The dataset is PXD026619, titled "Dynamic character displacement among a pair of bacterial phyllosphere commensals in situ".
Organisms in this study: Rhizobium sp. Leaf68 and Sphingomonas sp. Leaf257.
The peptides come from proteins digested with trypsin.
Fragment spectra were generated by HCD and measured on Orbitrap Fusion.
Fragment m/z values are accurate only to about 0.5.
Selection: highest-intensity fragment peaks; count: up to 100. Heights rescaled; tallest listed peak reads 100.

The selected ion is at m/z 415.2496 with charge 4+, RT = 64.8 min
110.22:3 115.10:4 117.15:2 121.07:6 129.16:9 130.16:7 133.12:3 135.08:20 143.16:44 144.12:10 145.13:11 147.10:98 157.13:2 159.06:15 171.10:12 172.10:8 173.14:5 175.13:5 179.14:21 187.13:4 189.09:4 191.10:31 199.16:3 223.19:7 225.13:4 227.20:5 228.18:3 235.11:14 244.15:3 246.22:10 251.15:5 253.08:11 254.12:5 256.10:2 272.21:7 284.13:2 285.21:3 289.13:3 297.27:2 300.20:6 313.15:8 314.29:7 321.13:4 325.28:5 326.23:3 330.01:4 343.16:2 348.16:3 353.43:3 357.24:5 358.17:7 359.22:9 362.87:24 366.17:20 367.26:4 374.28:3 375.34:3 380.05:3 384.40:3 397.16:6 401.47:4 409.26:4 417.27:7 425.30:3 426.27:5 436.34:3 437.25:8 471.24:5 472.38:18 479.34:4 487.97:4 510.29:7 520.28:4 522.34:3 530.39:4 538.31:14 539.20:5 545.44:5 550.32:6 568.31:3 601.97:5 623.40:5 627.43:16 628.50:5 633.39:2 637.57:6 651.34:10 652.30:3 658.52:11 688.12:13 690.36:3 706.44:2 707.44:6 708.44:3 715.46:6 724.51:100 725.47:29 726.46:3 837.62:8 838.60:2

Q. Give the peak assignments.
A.
  175.13 y1
  289.13 y2
  145.13 y2^2
  417.27 y3
  530.39 y4
  627.43 y5
  724.51 y6
  362.87 y6^2
  837.62 y7
  688.12 y12^2
  171.10 b2
  284.13 b3
  143.16 a2
  628.50 y5+i
  725.47 y6+i
  838.60 y7+i

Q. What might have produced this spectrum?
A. LGITAIDHIPPLKNR, almost certain, 99%

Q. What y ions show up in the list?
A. y1, y2, y3, y4, y5, y6, y7 and y12.

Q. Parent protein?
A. UbiH/UbiF/VisC/COQ6 family ubiquinone biosynthesis hydroxylase (HKX05_11295, A0A7Y7QUN1, Sphingomonas sanguinis), residues 369 to 383; the same sequence is also encoded elsewhere (other genes: 2).